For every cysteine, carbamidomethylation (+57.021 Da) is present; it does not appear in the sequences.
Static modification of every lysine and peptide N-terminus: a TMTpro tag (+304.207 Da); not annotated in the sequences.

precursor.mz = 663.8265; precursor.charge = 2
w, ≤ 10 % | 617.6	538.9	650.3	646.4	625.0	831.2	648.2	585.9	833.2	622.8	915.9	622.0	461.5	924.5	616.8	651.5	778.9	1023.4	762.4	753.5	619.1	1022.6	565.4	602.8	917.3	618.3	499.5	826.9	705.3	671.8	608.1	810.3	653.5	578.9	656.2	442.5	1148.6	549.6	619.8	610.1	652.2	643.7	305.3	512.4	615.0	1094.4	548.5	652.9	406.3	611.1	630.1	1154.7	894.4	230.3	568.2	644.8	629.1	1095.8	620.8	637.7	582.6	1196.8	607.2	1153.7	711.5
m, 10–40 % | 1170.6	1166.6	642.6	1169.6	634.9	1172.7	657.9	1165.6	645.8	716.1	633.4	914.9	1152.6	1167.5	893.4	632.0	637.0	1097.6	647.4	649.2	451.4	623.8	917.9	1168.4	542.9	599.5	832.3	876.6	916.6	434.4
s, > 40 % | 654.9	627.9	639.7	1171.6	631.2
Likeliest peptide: EMGMGNVER, probability 90%
Elemental formula: C47[13C]7H92N14[15N]2O18S2
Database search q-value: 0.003
Source protein: Midasin (MDN1, Q9NU22)
Protein's organism: Homo sapiens
Precursor neutral mass: 1325.638 Da
Assignments: a1 (406.3), b1 (434.4), b2 (565.4), precursor-H2O^2 (654.9), y6 (705.3), b4 (753.5), y7 (762.4), b5 (810.3), y8 (893.4), y8 isotope (894.4), b6 (924.5), b7 (1023.4), b8 (1152.6), b8 isotope (1153.7)

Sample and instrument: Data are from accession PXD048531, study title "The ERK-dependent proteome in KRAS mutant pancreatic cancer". The sample was obtained from Homo sapiens. The study maps ERK-dependent protein and phosphosite changes in KRAS mutant pancreatic cancer cell lines treated with the selective ERK1/2 inhibitor SCH772984 or DMSO for 1 and 24 h. Each cell line forms one TMTpro 16-plex set (quadruplicates per condition and time), fractionated by high-pH reversed phase and analysed for global proteome and Fe-NTA/TiO2-enriched phosphoproteome. Digested with trypsin. Recorded with CID fragmentation (instrument: Orbitrap Fusion Lumos). The fragment scans are low resolution (about ±0.5 m/z).